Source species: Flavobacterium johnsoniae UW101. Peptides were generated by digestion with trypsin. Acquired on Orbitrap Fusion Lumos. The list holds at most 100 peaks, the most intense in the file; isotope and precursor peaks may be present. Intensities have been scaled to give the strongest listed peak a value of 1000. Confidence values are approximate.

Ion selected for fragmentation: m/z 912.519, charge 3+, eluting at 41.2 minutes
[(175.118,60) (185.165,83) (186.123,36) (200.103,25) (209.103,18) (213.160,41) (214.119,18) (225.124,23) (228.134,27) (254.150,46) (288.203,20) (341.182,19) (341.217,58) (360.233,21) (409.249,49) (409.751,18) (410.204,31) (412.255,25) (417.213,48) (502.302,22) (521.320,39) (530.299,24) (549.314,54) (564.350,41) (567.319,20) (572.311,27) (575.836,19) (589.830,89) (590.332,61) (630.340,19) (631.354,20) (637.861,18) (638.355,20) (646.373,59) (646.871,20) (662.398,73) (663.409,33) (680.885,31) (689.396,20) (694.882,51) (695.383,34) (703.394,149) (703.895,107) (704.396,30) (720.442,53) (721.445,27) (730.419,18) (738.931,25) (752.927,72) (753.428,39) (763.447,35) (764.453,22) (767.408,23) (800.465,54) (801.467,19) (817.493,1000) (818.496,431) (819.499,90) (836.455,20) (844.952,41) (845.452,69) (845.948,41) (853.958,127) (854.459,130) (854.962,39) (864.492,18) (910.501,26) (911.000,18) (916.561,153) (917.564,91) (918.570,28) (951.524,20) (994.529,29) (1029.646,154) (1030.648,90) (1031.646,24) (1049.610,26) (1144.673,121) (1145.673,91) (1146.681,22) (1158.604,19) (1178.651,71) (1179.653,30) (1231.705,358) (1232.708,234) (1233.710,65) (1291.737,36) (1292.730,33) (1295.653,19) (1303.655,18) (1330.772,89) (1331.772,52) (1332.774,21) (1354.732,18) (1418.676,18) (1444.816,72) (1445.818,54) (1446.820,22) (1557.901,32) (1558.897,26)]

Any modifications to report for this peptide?
The answer is yes: carbamidomethylation on K9.

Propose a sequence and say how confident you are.
VLQAHLTTK[+57.0215]ELNVSDLVPGVYIIR
Reliability: 90%
Alternatives: none found

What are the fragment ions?
y1+ 175.118, y2+ 288.203, y4+ 564.350, y6+ 720.442, y7+ 817.493, y7++ 409.249, y8+ 916.561, y9+ 1029.646, y10+ 1144.673, y11+ 1231.705, y12+ 1330.772, y13+ 1444.816, y14+ 1557.901, b2+ 213.160, b3+ 341.217, b4+ 412.255, b5+ 549.314, b6+ 662.398, b7+ 763.447, b8+ 864.492, b9+ 1049.610, b10+ 1178.651, b10++ 589.830, b11+ 1291.737, b11++ 646.373, b12++ 703.394, b13++ 752.927, b15++ 853.958, b16++ 910.501, y7-NH3+ 800.465, b11-NH3++ 637.861, b12-NH3++ 694.882, b15-H2O++ 844.952, b15-NH3++ 845.452, b17-NH3++ 951.524, a2+ 185.165, a5+ 521.320, internal NV-CO 186.123, internal QA 200.103, internal AH 209.103, internal NV 214.119, internal LN 228.134, internal VPG 254.150, internal PGVY 417.213, internal PGVYI 530.299, y7++ 13C 409.751, b10++ 13C 590.332, b11++ 13C 646.871, b12-NH3++ 13C 695.383, b12++ 13C 703.895, b12++ 13C2 704.396, y6+ 13C 721.445, b13++ 13C 753.428, b7+ 13C 764.453, y7-NH3+ 13C 801.467, y7+ 13C 818.496, y7+ 13C2 819.499, b15-NH3++ 13C 845.948, b15++ 13C 854.459, b15++ 13C2 854.962, b16++ 13C 911.000, y8+ 13C 917.564, y8+ 13C2 918.570, y9+ 13C 1030.648, y9+ 13C2 1031.646, y10+ 13C 1145.673, y10+ 13C2 1146.681, b10+ 13C 1179.653, y11+ 13C 1232.708, y11+ 13C2 1233.710, b11+ 13C 1292.730, y12+ 13C 1331.772, y12+ 13C2 1332.774, y13+ 13C 1445.818, y13+ 13C2 1446.820, y14+ 13C 1558.897

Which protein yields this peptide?
Secretion system C-terminal sorting domain-containing protein (Fjoh_0547, A5FMH8), residues 74 to 97.

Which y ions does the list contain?
y1, y2, y4, y6, y7, y8, y9, y10, y11, y12, y13 and y14.

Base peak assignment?
Peak m/z 817.493 -> y7+: the last 7 residues (PGVYIIR), charge 1+.